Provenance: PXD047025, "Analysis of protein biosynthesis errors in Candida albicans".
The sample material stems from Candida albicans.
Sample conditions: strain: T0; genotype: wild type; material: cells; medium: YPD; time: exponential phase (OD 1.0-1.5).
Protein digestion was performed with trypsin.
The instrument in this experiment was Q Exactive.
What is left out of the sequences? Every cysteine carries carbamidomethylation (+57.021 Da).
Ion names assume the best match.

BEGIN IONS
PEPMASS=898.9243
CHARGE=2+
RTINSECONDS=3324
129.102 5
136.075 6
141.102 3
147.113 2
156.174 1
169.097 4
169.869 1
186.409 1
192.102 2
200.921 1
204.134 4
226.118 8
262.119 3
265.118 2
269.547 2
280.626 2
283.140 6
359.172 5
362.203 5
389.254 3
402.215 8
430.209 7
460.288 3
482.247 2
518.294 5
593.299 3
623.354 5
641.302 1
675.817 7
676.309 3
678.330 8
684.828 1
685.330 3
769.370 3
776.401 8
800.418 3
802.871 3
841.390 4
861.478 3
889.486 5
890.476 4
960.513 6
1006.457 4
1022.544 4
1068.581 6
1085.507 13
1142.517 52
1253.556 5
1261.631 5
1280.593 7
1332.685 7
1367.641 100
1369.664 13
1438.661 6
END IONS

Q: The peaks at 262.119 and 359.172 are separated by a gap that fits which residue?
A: For a gap of 97.053, the match is proline (P), with residue mass 97.053.

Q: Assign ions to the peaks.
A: 147.113 y1, 204.134 y2, 362.203 y4, 518.294 y6, 678.330 y7, 841.390 y8, 1085.507 y10, 1367.641 y13, 262.119 b3, 359.172 b4, 430.209 b5, 129.102 y1-H2O, 1253.556 y12-NH3, 675.817 y13-NH3++, 402.215 a5, 141.102 PA-CO internal, 169.097 PA internal, 226.118 PQ internal, 283.140 PQG internal, 136.075 Imm-Y

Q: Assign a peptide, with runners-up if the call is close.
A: GGFPAPQGPFYCGVGTGK
Estimated probability: 0.99